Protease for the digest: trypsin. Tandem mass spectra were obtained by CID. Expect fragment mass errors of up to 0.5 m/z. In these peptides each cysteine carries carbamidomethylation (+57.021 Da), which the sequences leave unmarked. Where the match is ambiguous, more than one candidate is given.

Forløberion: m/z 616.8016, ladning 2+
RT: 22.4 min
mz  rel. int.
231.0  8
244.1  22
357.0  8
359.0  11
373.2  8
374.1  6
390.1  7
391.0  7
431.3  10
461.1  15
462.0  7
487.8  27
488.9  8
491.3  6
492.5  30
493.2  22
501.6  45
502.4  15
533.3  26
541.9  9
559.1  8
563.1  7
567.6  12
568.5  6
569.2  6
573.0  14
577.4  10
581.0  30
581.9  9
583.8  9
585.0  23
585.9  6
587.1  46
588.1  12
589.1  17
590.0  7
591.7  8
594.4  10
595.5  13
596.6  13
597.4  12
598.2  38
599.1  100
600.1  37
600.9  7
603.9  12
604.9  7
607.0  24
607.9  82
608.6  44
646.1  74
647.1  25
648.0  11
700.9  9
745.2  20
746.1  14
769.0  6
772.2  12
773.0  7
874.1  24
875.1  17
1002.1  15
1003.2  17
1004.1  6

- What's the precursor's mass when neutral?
  The neutral mass is 1231.589 Da, from (m/z − 1.00728) × 2.

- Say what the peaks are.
  390.1 (y4) | 461.1 (y5 +A) | 589.1 (y6 +Q) | 646.1 (y7 +G) | 745.2 (y8 +V) | 373.2 (y8^2) | 874.1 (y9 +E) | 501.6 (y10^2 +Q) | 231.0 (b2 +MV) | 359.0 (b3 +Q) | 587.1 (b5 +EV) | 772.2 (b7 +GQ) | 559.1 (a5) | 607.9 (parent-H2O^2) | 608.6 (parent-NH3^2) | 588.1 (b5 isotope) | 590.0 (y6 isotope) | 647.1 (y7 isotope) | 773.0 (b7 isotope) | 875.1 (y9 isotope)

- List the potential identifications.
  MVQEVGQAGADK (prob. 99%)